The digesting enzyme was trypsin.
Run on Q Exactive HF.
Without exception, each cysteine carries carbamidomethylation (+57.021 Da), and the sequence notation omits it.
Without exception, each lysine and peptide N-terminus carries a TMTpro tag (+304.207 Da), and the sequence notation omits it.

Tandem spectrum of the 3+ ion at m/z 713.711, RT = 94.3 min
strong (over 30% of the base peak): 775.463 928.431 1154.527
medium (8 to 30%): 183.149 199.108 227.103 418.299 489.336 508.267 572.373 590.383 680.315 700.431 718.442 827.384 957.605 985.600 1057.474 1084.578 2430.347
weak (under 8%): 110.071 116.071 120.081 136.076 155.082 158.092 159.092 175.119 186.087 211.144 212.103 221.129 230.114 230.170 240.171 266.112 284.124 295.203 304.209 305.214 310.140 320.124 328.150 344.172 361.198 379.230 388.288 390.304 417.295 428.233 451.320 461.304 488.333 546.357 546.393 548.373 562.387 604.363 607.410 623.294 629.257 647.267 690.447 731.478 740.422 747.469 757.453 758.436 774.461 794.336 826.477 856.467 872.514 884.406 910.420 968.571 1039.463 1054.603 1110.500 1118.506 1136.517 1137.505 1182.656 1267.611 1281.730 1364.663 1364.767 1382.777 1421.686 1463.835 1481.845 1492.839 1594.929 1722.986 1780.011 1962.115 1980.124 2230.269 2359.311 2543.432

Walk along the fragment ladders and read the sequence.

For the precursor at m/z 713.711 in charge state 3+, the neutral mass is 2138.111 Da.

y series, read from the C-terminus, beginning at water plus a proton (19.018):
y1 175.119: +156.101 = R
y2 361.198: +186.079 = W
y3 508.267: +147.069 = F
y4 623.294: +115.027 = D
y5 680.315: +57.021 = G
y6 827.384: +147.069 = F
y7 928.431: +101.047 = T
y8 1057.474: +129.043 = E
y9 1154.527: +97.053 = P
y10 1267.611: +113.084 = L/I
y11 1364.663: +97.052 = P
y12 1421.686: +57.023 = G
Beyond the last y ion, up to the whole peptide (MH+): 717.43 = a stretch of undetermined residues

Reading from the N-terminal end, the b series starts at a proton (1.007):
b1 418.299: +417.292 = L/I with the terminal +304.21
b2 489.336: +71.037 = A
b3 590.383: +101.047 = T
b4 718.442: +128.059 = Q
b5 775.463: +57.021 = G
b6 872.514: +97.051 = P
b7 985.600: +113.086 = L/I

IATQGPLPETFGDFWR is the matched peptide, and its calculated mass is 2138.112 Da. Telling L from I takes more than these masses.

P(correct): 0.99
Peak identities:
175.12 → y(1)
361.20 → y(2)
508.27 → y(3)
623.29 → y(4)
680.32 → y(5)
827.38 → y(6)
928.43 → y(7)
1057.47 → y(8)
1154.53 → y(9)
1267.61 → y(10)
1364.66 → y(11)
1421.69 → y(12)
418.30 → b(1)
489.34 → b(2)
590.38 → b(3)
718.44 → b(4)
775.46 → b(5)
872.51 → b(6)
985.60 → b(7)
158.09 → y(1)-NH3
344.17 → y(2)-NH3
910.42 → y(7)-H2O
1039.46 → y(8)-H2O
1136.52 → y(9)-H2O
1137.51 → y(9)-NH3
572.37 → b(3)-H2O
700.43 → b(4)-H2O
757.45 → b(5)-H2O
758.44 → b(5)-NH3
968.57 → b(7)-NH3
390.30 → a(1)
562.39 → a(3)
690.45 → a(4)
747.47 → a(5)
957.61 → a(7)
155.08 → int(GP)
183.15 → int(PL-CO)
186.09 → int(QG)
199.11 → int(PE-CO)
211.14 → int(PL)
212.10 → int(TQ-H2O)
227.10 → int(PE)
230.11 → int(TQ)
310.14 → int(PET-H2O)
320.12 → int(FGD)
328.15 → int(PET)
647.27 → int(PETFGD)
120.08 → imm(F)
159.09 → imm(W)
305.21 → tag ion